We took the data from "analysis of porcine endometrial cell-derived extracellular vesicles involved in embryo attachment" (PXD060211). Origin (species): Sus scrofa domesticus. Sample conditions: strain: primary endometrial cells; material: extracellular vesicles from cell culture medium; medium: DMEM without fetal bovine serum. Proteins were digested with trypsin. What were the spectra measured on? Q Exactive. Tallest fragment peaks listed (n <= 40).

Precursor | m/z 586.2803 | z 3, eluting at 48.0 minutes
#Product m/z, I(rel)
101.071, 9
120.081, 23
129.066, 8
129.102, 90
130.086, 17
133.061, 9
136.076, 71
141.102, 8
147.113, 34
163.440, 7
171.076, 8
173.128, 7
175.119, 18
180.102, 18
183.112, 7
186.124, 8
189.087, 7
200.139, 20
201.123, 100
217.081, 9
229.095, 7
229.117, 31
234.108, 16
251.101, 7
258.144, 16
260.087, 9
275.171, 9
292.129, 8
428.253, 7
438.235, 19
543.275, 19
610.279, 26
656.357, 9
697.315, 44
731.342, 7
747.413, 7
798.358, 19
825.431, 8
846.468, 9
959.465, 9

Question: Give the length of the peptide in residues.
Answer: Residue count: 16.

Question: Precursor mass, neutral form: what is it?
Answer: With 1.00728 as the proton mass, (m/z − 1.00728) × 3 = 1755.819 Da.

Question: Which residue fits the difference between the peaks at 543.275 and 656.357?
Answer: They sit 113.082 apart, and that matches leucine or isoleucine (L/I) (residue mass 113.084).

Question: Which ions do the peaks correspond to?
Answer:
ion	m/z
y1 +K	147.113
y2 +Q	275.171
y3 +Y	438.235
y5 +GD	610.279
y6 +S	697.315
y7 +T	798.358
b2 +DL	229.117
b4 +AK	428.253
b5 +D	543.275
b6 +I	656.357
b9 +TSD	959.465
y1-H2O	129.102
y1-NH3	130.086
y2-NH3	258.144
a2	201.123
int TS-H2O	171.076
int TS	189.087
int AK	200.139
int DT	217.081
int SGD	260.087
int YQ	292.129
Imm-Q	101.071
Imm-Y	136.076

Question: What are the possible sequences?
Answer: DLAKDITSDTSGDYQK 0.99